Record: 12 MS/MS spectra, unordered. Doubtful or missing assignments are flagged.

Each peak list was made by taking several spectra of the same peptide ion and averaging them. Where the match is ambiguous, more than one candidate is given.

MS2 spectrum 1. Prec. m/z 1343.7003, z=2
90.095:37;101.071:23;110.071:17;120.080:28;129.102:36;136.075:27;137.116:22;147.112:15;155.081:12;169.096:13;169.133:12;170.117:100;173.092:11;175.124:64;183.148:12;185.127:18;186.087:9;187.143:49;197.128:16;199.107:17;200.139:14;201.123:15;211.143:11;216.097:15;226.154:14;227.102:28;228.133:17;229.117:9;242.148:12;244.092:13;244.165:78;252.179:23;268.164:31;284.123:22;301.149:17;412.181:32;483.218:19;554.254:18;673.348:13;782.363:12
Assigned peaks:
y1 +K	147.112
y2 +P	244.165
y6	673.348
b2 +AT	173.092
y1-H2O	129.102
y2-H2O	226.154
b2-H2O	155.081
b3-H2O	268.164
Imm-Q	101.071
Imm-Y	136.075
Proposed sequence: ATLK[+86.0368]PEGQAALDQLYSQLSNLDPK (low)

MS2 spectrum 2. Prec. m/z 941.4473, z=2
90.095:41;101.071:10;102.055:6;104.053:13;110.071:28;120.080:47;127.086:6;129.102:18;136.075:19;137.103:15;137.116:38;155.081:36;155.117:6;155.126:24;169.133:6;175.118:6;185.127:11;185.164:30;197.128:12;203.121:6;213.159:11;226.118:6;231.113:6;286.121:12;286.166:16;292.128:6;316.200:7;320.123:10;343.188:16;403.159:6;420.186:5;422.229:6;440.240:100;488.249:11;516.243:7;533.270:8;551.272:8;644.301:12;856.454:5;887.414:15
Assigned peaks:
y10-H2O²⁺	516.243
Imm-Q	101.071
Imm-E	102.055
Imm-M	104.053
Imm-F	120.080
Proposed sequence: [+42.0106]-VINGFM[+15.9949]IQGGGFEPGMK[+42.0106] (low); or [+42.0106]-VINGFMIQGGGFEPGM[+15.9949]K[+42.0106] (very low)
The site of the modification is ambiguous.

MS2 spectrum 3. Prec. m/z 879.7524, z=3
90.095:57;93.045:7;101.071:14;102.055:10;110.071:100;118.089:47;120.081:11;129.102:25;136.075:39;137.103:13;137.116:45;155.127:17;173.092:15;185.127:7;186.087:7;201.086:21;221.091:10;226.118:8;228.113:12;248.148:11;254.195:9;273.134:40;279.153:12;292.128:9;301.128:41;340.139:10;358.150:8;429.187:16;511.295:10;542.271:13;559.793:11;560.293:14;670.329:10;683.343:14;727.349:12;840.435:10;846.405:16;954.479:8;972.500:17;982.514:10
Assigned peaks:
b2 +HY	301.128
b3 +G	358.150
b4 +A	429.187
b5 +L	542.271
b6 +Q	670.329
b7 +G	727.349
b8 +L	840.435
b9 +N	954.479
y1-H2O	173.092
b3-H2O	340.139
b13-H2O²⁺	683.343
a2	273.134
internal AL	185.127
internal QG	186.087
internal AE	201.086
internal YG	221.091
internal YGA	292.128
Imm-Q	101.071
Imm-E	102.055
Imm-H	110.071
Imm-Y	136.075
Proposed sequence: HYGALQGLNKAETAE[+43.9898]KYGDEQVK[+43.9898] (very low); or HYGALQGLNKAETAEKYGDE[+43.9898]QVK[+43.9898] (very low); or HYGALQGLNKAE[+43.9898]TAEKYGDEQVK[+43.9898] (very low)
The site of the modification is ambiguous.
Protein's organism: Escherichia coli

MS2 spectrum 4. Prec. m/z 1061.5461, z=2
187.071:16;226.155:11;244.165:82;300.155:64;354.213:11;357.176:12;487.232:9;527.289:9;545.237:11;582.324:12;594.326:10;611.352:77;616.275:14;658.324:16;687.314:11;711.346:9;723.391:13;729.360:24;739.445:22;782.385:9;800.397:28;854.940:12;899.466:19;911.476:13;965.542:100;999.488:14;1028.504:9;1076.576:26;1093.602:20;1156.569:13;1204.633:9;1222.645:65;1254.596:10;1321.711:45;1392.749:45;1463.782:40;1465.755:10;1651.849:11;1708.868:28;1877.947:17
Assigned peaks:
y2 +PK	244.165
y6	611.352
y7 +K	739.445
y9 +PE	965.542
b2 +GE	187.071
b3 +I	300.155
b7	658.324
b8 +A	729.360
b9 +A	800.397
b10 +V	899.466
b11 +E	1028.504
b13 +Q[+0.9840]P	1254.596
y2-H2O	226.155
y3-H2O	354.213
y6-NH3	594.326
y10-H2O	1076.576
b8-H2O	711.346
b9-H2O	782.385
Proposed sequence: GEILGGMAAVEQ[+0.9840]PEKPAAQPK (very high)
Mods: deamidation on Q12 | Elemental formula: C92H152N24O31S | Protein's organism: Escherichia coli

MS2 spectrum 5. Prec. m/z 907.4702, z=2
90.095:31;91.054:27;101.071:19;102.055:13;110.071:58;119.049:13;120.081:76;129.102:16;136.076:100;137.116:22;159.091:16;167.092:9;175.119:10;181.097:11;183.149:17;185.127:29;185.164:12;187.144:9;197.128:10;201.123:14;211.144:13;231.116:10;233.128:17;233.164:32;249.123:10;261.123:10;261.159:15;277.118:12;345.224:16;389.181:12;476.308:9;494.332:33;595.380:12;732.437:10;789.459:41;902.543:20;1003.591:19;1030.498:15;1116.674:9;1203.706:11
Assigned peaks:
b2 +IF	261.159
a2	233.164
Imm-E	102.055
Imm-H	110.071
Imm-F	120.081
Proposed sequence: IFEDN[+0.9840]SLTIGHTPLVR[+0.9840] (low)

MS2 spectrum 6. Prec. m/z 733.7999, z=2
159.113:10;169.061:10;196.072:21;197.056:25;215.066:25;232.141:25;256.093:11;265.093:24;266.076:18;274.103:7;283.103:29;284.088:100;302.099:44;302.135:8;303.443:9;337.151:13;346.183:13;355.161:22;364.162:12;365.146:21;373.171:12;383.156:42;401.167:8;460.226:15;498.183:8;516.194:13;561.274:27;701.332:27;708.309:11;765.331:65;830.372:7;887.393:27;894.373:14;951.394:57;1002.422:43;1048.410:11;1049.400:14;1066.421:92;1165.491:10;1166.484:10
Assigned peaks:
y2 +GR	232.141
y3 +N	346.183
y4 +N	460.226
y5 +T	561.274
y6 +M[+15.9949]	708.309
y7 +G	765.331
y8 +E	894.373
y9 +G	951.394
y10 +D	1066.421
y11 +V	1165.491
y7-CH4SO	701.332
y8-CH4SO	830.372
y9-CH4SO	887.393
y10-CH4SO	1002.422
y10-H2O	1048.410
y10-NH3	1049.400
internal DGE-H2O	284.088
internal DGE	302.099
internal SVD	302.135
internal VDGE	401.167
y11 isotope	1166.484
Proposed sequence: [+43.0058]-NGSVDGEGM[+15.9949]TNNGR (very high)
Mods: carbamylation on the N-terminus and oxidation on M9 | Elemental formula: C53H87N21O26S

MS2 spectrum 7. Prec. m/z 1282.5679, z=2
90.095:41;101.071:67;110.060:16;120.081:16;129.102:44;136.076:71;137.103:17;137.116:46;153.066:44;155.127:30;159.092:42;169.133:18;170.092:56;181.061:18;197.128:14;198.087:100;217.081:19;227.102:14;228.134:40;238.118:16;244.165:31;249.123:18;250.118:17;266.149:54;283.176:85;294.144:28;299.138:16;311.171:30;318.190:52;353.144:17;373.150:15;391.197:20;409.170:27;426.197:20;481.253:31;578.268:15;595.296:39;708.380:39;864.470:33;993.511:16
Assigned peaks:
Imm-Q	101.071
Imm-Y	136.076
Imm-W	159.092
Proposed sequence: [+58.0055]-MNIDTDTQWATWEGVLNYYK[+58.0055] (low)

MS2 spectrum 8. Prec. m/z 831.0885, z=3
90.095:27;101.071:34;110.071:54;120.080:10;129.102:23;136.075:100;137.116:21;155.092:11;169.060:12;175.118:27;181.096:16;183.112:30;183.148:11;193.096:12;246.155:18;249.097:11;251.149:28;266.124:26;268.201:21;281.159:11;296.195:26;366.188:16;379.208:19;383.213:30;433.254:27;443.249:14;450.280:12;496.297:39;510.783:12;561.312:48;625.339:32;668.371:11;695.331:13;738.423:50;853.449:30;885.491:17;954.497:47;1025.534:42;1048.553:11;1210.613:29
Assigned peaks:
y1 +R	175.118
y2 +A	246.155
y3 +H	383.213
y4 +I	496.297
y5 +E	625.339
y6 +I	738.423
y7 +D	853.449
y8 +T	954.497
y9 +A	1025.534
y11 +GQ	1210.613
y3-NH3	366.188
internal IH	251.149
Imm-Q	101.071
Imm-H	110.071
Imm-Y	136.075
Proposed sequence: VMIH[+57.0215]QPLGGYQGQATDIEIHAR (low); or VM[+57.0215]IHQPLGGYQGQATDIEIHAR (low); or [+57.0215]-VMIHQPLGGYQGQATDIEIHAR (very low)
The site of the modification is ambiguous.
Protein's organism: Escherichia coli

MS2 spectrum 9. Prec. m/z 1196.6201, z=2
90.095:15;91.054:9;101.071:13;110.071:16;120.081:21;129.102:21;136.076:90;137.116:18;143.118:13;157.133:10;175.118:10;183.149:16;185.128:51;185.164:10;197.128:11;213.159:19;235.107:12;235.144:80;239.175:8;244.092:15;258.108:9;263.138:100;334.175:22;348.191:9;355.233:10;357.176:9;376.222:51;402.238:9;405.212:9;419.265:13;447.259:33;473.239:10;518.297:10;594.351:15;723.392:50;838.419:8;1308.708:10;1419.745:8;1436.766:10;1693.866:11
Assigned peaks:
b2 +YV	263.138
b3 +L	376.222
b4 +A	447.259
a2	235.144
a4	419.265
internal LA-CO	157.133
internal LA	185.128
internal VL-CO	185.164
internal VL	213.159
internal DQ	244.092
internal AAD	258.108
internal LAVA	355.233
internal DQL	357.176
internal PLFD	473.239
Imm-Q	101.071
Imm-F	120.081
Imm-Y	136.076
Proposed sequence: YVLAVAADQLPLFDE[+57.0215]LC[+57.0215]K[+57.0215]R[+57.0215] (very low); or YVLAVAAD[+57.0215]QLPLFDELC[+57.0215]K[+57.0215]R[+57.0215] (very low); or YVLAVAADQLPLFD[+57.0215]ELC[+57.0215]K[+57.0215]R[+57.0215] (very low)
The site of the modification is ambiguous.

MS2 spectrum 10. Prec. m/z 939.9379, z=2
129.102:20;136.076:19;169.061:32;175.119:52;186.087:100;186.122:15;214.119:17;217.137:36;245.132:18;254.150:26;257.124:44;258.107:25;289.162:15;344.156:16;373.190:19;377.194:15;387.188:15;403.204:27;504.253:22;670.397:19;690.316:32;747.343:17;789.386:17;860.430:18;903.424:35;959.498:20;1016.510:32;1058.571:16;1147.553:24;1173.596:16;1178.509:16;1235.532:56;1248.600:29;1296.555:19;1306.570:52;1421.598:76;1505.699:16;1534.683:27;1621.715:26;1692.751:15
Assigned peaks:
y1 +R	175.119
y5	504.253
y7 +AD	690.316
y8 +V	789.386
y9 +N	903.424
y10 +L	1016.510
y11 +M	1147.553
y12 +T	1248.600
b2 +MI	245.132
b3 +Q	373.190
a2	217.137
Proposed sequence: MIQEQ[+0.9840]TMLNVADNSGAR (moderate); or MIQ[+0.9840]EQTMLNVADNSGAR (very low)
The site of the modification is ambiguous.
Protein's organism: Escherichia coli

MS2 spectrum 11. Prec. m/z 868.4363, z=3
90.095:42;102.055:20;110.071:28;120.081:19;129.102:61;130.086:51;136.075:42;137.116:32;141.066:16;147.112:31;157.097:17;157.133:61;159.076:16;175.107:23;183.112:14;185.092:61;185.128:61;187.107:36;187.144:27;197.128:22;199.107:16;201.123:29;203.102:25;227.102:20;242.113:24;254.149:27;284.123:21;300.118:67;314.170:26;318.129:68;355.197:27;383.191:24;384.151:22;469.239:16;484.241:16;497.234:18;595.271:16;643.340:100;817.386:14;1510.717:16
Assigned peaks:
y1 +K	147.112
b2 +AL	185.128
b3 +E	314.170
y1-H2O	129.102
y1-NH3	130.086
b7-H2O²⁺	355.197
a2	157.133
Imm-E	102.055
Proposed sequence: ALEVADKANPDMS[+42.0106]AM[+15.9949]VEGIELTLK (low); or ALEVADKANPDM[+15.9949]S[+42.0106]AMVEGIELTLK (very low)
The site of the modification is ambiguous.

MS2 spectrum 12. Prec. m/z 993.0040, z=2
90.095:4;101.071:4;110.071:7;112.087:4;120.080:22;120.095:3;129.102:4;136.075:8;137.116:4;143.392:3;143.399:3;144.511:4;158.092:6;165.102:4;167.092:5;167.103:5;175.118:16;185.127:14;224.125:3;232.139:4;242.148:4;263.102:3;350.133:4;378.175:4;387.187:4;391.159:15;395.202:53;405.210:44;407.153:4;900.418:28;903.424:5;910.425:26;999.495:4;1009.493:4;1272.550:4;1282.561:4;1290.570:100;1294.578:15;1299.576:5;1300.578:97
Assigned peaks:
y1 +R	175.118
y2 +G	232.139
y3 +Y	395.202
y8	900.418
y11 +FQD	1290.570
y1-NH3	158.092
y3-NH3	378.175
y11-H2O	1272.550
internal AGL	242.148
internal FD	263.102
internal SFD	350.133
internal FQD	391.159
internal GSFD	407.153
Imm-Q	101.071
Imm-R-NH3	112.087
Imm-F	120.080
Imm-Y	136.075
Proposed sequence: VAFAGLK[+8.0142]FQDVGSFDYGR (high)
Mods: a heavy SILAC label on K7 | Elemental formula: C86[13C]6H133N21[15N]2O26 | Protein's organism: Escherichia coli

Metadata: Taxon: Escherichia coli. Fragmentation mode: HCD.